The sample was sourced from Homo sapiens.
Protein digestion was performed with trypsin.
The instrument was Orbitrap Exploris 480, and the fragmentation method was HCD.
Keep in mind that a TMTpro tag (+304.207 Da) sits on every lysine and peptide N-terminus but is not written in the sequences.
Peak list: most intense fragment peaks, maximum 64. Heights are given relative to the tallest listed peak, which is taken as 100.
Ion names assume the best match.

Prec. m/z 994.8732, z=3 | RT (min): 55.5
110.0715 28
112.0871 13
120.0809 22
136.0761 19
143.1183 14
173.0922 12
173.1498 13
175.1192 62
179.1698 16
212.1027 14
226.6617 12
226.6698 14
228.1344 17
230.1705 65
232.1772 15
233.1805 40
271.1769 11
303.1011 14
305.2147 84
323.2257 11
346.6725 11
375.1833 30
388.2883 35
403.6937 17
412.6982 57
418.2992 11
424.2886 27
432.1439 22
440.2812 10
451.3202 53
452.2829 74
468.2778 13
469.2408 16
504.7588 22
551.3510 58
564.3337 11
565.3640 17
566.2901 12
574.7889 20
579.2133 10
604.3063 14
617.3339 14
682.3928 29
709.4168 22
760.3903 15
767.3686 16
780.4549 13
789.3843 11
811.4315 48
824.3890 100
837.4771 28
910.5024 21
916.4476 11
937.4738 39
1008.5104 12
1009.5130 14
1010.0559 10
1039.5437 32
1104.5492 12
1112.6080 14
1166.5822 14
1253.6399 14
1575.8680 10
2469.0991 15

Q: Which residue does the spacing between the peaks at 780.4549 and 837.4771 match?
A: Gap of 57.0222 observed, consistent with residue mass 57.0215 for glycine (G).

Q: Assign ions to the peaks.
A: 451.3202 (y1 +K) | 565.3640 (y2 +N) | 709.4168 (y4 +GS) | 780.4549 (y5 +A) | 837.4771 (y6 +G) | 1112.6080 (y8 +FQ) | 452.2829 (b1 +F) | 551.3510 (b2 +V) | 682.3928 (b3 +M) | 811.4315 (b4 +E) | 910.5024 (b5 +V) | 1039.5437 (b6 +E) | 1253.6399 (b8 +VD) | 424.2886 (a1) | 120.0809 (imm F) | 305.2147 (intact tag)

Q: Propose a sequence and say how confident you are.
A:
#1 FVMEVEVDGQKFQGAGSNK: almost certain

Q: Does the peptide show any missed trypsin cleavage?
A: Missed after K11; count 1.

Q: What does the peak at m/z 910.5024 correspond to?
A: It is b5 at m/z 910.5024: the first 5 residues (FVMEV), charge 1+.

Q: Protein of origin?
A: Interleukin enhancer-binding factor 3 (ILF3, Q12906), residues 555 to 573.